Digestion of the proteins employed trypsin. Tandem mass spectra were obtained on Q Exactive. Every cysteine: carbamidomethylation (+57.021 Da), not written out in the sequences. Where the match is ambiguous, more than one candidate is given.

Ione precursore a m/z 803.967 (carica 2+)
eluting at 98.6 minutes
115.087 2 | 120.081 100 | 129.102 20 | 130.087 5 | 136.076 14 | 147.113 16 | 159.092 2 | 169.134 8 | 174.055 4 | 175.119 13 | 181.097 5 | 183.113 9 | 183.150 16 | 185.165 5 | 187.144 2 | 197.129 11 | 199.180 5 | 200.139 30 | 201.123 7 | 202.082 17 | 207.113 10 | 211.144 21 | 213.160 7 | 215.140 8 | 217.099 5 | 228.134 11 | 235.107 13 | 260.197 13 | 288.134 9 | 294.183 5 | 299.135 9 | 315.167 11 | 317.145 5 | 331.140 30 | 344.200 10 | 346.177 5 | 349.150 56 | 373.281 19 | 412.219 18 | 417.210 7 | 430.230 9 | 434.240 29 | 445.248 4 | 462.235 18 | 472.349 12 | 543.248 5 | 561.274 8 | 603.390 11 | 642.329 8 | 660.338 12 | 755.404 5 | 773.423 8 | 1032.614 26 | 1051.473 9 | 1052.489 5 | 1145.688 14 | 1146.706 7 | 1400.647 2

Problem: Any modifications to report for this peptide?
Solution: No, there is none to report.

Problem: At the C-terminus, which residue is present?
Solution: K (lysine).

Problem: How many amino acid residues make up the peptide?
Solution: Its length is 14 residues.

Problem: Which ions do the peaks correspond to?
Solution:
ion	m/z
y1	147.113
y2	260.197
y3	373.281
y4	472.349
y5	603.390
y9	1032.614
y10	1145.688
b2	235.107
b3	349.150
b4	462.235
y1-H2O	129.102
y1-NH3	130.087
b2-H2O	217.099
b3-H2O	331.140
a2	207.113
a4	434.240
int(IS-H2O)	183.113
int(VL-CO)	185.165
int(TL-CO)	187.144
int(TL-H2O)	197.129
int(NI-CO)	200.139
int(IS)	201.123
int(SN)	202.082
int(VL)	213.160
int(TL)	215.140
int(NI)	228.134
int(SQT-H2O)	299.135
int(SNI)	315.167
int(SQT)	317.145
int(LMV)	344.200
int(TLM)	346.177
int(ISQT)	430.230
int(TLMV)	445.248
Imm-F	120.081

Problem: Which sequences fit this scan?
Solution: FSNIISQTLMVLLK (confidence 0.99)

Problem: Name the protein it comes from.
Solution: Vesicle-fusing ATPase (NSF, Q9M0Y8), residues 612 to 625 (other genes whose proteins hold it: 2).

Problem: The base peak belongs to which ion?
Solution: The m/z 120.081 peak is Imm-F, meaning the immonium ion of phenylalanine.

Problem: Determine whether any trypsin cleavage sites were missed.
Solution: None present.

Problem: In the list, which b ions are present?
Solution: b2, b3 and b4.